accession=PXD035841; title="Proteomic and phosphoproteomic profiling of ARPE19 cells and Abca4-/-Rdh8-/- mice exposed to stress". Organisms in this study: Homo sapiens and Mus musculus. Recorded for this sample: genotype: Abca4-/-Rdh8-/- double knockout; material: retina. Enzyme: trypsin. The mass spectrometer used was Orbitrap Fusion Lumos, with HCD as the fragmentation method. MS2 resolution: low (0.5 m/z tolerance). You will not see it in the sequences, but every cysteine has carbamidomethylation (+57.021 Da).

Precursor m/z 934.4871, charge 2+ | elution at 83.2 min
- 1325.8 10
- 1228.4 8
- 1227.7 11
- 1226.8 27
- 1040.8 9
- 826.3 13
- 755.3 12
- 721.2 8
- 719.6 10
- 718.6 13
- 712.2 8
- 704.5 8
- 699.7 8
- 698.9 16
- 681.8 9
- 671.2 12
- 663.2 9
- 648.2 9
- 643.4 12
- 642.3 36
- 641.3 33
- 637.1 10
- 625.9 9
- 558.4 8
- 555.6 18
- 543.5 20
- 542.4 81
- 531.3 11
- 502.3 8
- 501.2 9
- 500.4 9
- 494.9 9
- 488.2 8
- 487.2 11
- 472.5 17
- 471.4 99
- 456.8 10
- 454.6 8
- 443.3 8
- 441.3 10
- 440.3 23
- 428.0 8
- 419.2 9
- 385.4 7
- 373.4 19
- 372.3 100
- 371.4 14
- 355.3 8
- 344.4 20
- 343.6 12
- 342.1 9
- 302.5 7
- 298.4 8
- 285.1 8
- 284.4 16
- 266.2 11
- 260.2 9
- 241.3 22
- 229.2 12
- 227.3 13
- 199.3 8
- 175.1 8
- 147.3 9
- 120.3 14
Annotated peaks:
y1 +K 147.3
y2 +H 284.4
y4 +GV 440.3
y5 +D 555.6
y10 1040.8
y12 +VW 1325.8
b2 +[Carbamyl]-TD 260.2
y2-H2O 266.2
b3-H2O 355.3
b4-H2O or y9-H2O(2+) 454.6
y6 or b6 642.3
y11 or b11 1226.8
Top hit: [Carbamyl]-TDLVAVWDVALSDGVHK
Posterior probability: 0.85
Also possible: something else - 0.15
Modified residues: carbamylation on the N-terminus; Chemical formula: C83H130N22O27; Mass error: +6.5 ppm; Backbone bonds with an ion: 7 of 16; Observed mass: 1866.960 Da; Order not shown by the fragments: T1-D2, L3-A5, V6-W7, D8-S12, G14-V15